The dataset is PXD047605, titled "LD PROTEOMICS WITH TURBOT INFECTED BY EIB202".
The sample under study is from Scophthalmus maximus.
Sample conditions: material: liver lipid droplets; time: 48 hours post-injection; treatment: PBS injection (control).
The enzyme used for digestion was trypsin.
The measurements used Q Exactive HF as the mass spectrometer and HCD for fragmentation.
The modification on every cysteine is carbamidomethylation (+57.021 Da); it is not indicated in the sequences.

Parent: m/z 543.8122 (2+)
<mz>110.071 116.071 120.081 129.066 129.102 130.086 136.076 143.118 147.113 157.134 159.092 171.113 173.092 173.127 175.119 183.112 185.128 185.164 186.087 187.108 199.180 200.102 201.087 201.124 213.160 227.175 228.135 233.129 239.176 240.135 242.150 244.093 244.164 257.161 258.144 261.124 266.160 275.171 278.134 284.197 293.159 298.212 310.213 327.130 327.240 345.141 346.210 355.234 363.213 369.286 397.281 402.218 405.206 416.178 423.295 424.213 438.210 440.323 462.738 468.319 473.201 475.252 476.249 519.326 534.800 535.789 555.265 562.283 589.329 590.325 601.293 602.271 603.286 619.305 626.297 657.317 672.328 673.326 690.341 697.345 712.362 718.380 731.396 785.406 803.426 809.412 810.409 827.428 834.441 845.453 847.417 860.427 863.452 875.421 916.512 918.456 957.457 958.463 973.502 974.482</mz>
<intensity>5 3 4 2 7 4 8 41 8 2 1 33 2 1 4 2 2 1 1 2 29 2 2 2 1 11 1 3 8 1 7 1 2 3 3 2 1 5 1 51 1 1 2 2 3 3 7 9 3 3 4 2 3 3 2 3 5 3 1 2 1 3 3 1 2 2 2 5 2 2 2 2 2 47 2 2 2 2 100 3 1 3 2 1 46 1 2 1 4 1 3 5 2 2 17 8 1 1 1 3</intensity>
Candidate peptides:
1) GILIAGSEAQK - 0.99
Elemental formula: C47H83N13O16
Calculated monoisotopic mass: 1085.6081 Da
Error: +1.6 ppm
Explained intensity: 75%
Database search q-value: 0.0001
Residues whose order the peaks leave open: G1-I2
Explained peaks:
129.066,int. AG
129.102,y1-H2O
130.086,y1-NH3
143.118,a2
147.113,y1
157.134,int. IA-CO
171.113,b2
173.092,int. EA-CO
185.128,int. IA
199.180,int. IL-CO
200.102,int. AQ
201.087,int. EA
227.175,int. IL
242.150,int. IAG
257.161,y2-H2O
258.144,y2-NH3
275.171,y2
284.197,b3
298.212,int. LIA
345.141,int. AGSE
346.210,y3
355.234,int. LIAG
369.286,a4
397.281,b4
402.218,y8²⁺
416.178,int. SEAQ
440.323,a5
468.319,b5
475.252,y4
562.283,y5
601.293,y6-H2O
619.305,y6
672.328,y7-H2O
690.341,y7
803.426,y8
916.512,y9